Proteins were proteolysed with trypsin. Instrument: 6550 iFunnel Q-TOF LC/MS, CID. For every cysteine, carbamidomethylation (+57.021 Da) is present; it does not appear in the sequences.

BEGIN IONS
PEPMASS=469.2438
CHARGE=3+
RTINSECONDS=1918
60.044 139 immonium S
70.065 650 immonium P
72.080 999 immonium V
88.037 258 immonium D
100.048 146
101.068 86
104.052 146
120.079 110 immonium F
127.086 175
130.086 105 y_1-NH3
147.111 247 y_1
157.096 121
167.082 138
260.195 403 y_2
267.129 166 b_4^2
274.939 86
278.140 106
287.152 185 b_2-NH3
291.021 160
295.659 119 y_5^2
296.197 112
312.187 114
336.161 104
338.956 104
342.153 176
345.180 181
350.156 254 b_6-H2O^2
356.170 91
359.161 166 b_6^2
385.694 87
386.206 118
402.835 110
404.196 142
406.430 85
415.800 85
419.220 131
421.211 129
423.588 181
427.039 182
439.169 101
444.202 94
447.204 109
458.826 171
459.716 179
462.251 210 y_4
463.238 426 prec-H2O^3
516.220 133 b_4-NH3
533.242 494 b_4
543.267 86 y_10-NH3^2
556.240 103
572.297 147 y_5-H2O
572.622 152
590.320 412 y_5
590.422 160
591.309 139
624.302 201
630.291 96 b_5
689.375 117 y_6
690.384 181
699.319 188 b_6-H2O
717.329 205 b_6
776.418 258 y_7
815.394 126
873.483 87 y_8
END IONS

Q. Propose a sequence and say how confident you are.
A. RFNDPSVQSDIK, probability 0.99

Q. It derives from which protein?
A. Heat shock 70 kDa protein 4 (L484_026318, W9R8D4, Morus notabilis), residues 80 to 91.

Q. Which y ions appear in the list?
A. y1, y2, y4, y5, y6, y7 and y8.